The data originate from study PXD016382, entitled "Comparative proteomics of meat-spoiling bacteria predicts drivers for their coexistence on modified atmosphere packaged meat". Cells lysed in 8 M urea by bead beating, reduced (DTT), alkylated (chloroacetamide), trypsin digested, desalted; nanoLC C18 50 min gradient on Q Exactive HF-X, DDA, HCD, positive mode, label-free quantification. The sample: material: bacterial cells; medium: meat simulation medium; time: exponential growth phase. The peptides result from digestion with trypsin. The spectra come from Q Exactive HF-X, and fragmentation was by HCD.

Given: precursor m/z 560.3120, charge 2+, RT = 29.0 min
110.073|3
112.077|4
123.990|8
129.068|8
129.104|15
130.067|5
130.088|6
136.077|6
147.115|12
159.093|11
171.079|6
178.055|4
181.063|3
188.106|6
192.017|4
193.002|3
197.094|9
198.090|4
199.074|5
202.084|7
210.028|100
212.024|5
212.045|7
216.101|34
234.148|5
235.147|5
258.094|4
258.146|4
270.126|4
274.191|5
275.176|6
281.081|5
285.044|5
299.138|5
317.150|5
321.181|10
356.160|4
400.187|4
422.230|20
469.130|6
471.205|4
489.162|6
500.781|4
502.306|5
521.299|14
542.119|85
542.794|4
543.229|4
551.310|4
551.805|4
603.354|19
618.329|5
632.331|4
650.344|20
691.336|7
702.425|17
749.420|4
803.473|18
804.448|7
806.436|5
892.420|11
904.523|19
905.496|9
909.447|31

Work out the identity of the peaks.
129.104 y1-H2O, 130.088 y1-NH3, 147.115 y1, 188.106 a2, 198.090 b2-H2O, 199.074 b2-NH3, 216.101 b2, 258.146 y2-NH3, 275.176 y2, 299.138 b3-H2O, 317.150 b3, 400.187 b4-H2O, 500.781 y9-H2O^2+, 502.306 y4, 551.310 p-H2O^2+, 603.354 y5, 702.425 y6, 803.473 y7, 904.523 y8

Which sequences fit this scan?
TNTTVTNLQK
Estimated confidence: 99%

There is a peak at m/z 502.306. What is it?
Identity of m/z 502.306: y4 - the last 4 residues (NLQK), charge 1+.